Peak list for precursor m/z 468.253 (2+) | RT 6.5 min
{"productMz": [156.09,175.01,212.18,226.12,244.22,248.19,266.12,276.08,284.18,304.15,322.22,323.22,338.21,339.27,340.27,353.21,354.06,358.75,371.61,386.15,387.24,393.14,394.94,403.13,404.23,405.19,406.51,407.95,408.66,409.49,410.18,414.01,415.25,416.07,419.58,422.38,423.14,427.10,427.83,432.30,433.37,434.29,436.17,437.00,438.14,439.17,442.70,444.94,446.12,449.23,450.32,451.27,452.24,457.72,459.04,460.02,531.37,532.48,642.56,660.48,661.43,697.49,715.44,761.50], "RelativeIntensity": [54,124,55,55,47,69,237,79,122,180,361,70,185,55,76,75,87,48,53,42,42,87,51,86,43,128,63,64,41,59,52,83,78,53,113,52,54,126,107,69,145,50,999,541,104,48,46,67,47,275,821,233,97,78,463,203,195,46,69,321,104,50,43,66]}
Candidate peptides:
1. M(+15.99)KEKVER | 99%
Molecular formula: C38H70N12O13S
Monoisotopic mass: 934.4906 Da
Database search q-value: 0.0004
Taxon: Mus musculus
Precursor neutral mass: 934.491 Da
Assigned peaks: y1 (175.01); a2 (248.19); y4++ (266.12); b2 (276.08); y2 (304.15); b3-H2O (387.24); y3 (403.13); b3 (405.19); parent-H2O++ (459.04); y4 (531.37); y4 13C (532.48); y5 (660.48); y5 13C (661.43); b6 (761.50)

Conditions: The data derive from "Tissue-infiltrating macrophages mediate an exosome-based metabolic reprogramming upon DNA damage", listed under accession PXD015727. The sample material stems from Mus musculus. Sample details: run type: fraction series; material: bone marrow-derived macrophage conditioned medium; medium: serum-free medium; time: 24 hours culture; extract: SDS-PAGE gel slices, in-gel trypsin digest. Protease: trypsin. Data were collected on LTQ Orbitrap. Fragment m/z values are accurate only to about 0.5.